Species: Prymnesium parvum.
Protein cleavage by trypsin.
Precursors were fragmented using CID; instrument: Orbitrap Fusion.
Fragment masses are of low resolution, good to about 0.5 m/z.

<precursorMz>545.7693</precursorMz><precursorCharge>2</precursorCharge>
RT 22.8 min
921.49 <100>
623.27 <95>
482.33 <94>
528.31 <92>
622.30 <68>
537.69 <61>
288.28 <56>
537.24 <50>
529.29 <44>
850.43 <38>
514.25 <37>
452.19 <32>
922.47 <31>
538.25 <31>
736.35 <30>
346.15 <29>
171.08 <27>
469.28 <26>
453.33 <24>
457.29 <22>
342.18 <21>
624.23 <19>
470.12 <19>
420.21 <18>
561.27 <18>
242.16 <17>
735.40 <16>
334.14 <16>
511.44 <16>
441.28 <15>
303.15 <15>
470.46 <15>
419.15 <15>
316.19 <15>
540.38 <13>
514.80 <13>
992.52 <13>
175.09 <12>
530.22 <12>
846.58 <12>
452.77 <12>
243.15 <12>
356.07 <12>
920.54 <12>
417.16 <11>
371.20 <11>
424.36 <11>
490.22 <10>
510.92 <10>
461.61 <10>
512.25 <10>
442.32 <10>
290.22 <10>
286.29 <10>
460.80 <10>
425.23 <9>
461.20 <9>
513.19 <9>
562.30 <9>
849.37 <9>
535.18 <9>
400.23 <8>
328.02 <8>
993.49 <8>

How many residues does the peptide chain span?
A total of 11 residues.

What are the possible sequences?
VAANLSDESGK - high

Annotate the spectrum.
420.21: y4
535.18: y5
622.30: y6
735.40: y7
849.37: y8
920.54: y9
460.80: y9(2+)
171.08: b2
242.16: b3
356.07: b4
469.28: b5
537.24: precursor-H2O(2+)
537.69: precursor-NH3(2+)

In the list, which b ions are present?
b2, b3, b4 and b5.

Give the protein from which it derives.
3-ketodihydrosphingosine reductase (AB1Y20_017705, A0AB34JMW5), residues 100 to 110.